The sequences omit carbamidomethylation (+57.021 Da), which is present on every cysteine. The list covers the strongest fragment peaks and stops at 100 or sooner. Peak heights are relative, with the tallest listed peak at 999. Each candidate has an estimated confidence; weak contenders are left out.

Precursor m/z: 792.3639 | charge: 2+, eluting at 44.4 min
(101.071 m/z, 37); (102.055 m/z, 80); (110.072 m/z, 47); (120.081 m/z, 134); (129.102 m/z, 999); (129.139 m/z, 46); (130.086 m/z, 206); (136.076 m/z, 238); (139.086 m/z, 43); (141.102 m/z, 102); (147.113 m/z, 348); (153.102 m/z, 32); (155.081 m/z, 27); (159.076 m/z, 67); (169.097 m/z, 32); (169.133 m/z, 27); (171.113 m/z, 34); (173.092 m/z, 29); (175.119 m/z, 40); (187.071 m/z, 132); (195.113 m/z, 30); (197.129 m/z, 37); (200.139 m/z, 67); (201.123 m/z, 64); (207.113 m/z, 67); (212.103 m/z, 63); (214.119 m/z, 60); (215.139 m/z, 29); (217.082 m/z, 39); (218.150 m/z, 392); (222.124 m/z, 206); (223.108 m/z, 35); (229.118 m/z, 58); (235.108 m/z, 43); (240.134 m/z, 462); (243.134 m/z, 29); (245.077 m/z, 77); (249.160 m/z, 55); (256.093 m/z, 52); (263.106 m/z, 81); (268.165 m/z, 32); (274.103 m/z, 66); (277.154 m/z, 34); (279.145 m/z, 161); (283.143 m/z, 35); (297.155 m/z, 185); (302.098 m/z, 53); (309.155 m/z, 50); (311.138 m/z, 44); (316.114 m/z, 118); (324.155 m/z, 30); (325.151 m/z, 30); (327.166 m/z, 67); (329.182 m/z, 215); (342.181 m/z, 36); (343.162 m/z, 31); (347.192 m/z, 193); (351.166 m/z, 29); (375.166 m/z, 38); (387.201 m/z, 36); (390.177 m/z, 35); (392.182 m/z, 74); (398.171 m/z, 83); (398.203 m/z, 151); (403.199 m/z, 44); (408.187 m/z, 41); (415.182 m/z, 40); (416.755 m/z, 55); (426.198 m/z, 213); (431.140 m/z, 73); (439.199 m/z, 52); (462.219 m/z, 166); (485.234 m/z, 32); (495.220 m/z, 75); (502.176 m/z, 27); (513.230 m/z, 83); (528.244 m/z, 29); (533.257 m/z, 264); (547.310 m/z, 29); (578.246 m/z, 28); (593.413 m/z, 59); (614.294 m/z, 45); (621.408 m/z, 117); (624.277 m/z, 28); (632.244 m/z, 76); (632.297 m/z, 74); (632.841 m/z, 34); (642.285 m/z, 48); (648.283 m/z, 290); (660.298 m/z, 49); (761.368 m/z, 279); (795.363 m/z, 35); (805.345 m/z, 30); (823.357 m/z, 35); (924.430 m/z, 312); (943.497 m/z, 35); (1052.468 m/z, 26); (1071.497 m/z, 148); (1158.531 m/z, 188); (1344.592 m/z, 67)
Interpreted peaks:
mz,ion
147.113,y1 +K
218.150,y2 +A
347.192,y3 +E
462.219,y4 +D
533.257,y5 +A
648.283,y6 +D
761.368,y7 +L
924.430,y8 +Y
1071.497,y9 +F
1158.531,y10 +S
1344.592,y12 +GE
240.134,b2 +(pyro)-QK
297.155,b3 +G
426.198,b4 +E
513.230,b5 +S
660.298,b6 +F
823.357,b7 +Y
129.102,y1-H2O
130.086,y1-NH3
200.139,y2-H2O
201.123,y2-NH3
329.182,y3-H2O
222.124,b2-H2O
223.108,b2-NH3
279.145,b3-H2O
408.187,b4-H2O
495.220,b5-H2O
642.285,b6-H2O
805.345,b7-H2O
398.203,a4
485.234,a5
795.363,a7
159.076,internal GE-CO
187.071,internal GE
207.113,internal SF-CO
217.082,internal ES
229.118,internal LD
235.108,internal SF
245.077,internal DE
249.160,internal YL-CO
256.093,internal GES-H2O
274.103,internal GES
277.154,internal YL
283.143,internal FY-CO
302.098,internal DAD
311.138,internal FY
316.114,internal ADE
392.182,internal YLD
398.171,internal SFY
415.182,internal LDAD
431.140,internal DADE
101.071,imm. Q
102.055,imm. E
120.081,imm. F
136.076,imm. Y
Leading candidate: (pyro)-QKGESFYLDADEAK
Assignment confidence: secure, 99%
PTMs: cyclisation to pyroglutamate on the N-terminus
Chemical formula: C70H102N16O26
Explained intensity: 80%
Backbone bonds with an ion: 12 of 13
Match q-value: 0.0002
Taxon: Synechococcus elongatus
Neutral mass: 1582.713 Da

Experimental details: Material from Synechococcus elongatus PCC 7942 = FACHB-805 was analysed. The study examines how thylakoid membranes and photosynthetic complexes are formed in the cyanobacterium Synechococcus elongatus PCC 7942. Thylakoid biogenesis was modulated by light: cultures were grown 14 days under growth light or high light, then the high-light culture was moved to low light for 5 days. Thylakoid membrane proteomes were compared across these stages by label-free quantification. The sample was digested using trypsin. Instrument used: Q Exactive.